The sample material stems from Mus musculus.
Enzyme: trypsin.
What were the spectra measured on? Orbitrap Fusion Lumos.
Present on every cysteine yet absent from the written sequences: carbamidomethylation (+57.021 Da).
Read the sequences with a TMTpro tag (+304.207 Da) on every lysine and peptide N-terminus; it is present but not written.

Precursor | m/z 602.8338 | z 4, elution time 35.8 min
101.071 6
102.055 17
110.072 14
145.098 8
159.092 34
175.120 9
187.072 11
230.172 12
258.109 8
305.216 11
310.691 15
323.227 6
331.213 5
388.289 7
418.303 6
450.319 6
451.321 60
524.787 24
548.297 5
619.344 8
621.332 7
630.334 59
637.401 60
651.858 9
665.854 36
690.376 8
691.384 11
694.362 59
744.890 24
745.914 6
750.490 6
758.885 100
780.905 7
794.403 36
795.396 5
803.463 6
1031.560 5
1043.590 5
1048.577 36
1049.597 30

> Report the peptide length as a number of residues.
Residue count: 17.

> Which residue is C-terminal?
K = lysine.

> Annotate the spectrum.
758.885 is b12++ | 451.321 is y1 | 637.401 is y2 | 630.334 is b9++ | 694.362 is b11++ | 665.854 is b10++ | 794.403 is b13++ | 159.092 is imm. W | 524.787 is b6++ | 102.055 is imm. E | 310.691 is y2-NH3++ | 187.072 is int(GE) | 305.216 is intact tag | 258.109 is int(AGE) | 621.332 is b9-H2O++ | 750.490 is y3

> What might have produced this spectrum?
#1 REEVTEPGGAGEAALWK (0.99)

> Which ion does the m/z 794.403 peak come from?
m/z 794.403 is identified as b13++, representing the first 13 residues (REEVTEPGGAGEA), charge 2+.

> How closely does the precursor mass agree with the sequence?
Theoretical m/z = 602.8321, thus error = +2.8 ppm.

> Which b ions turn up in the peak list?
b6, b9, b10, b11, b12 and b13.

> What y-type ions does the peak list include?
y1, y2 and y3.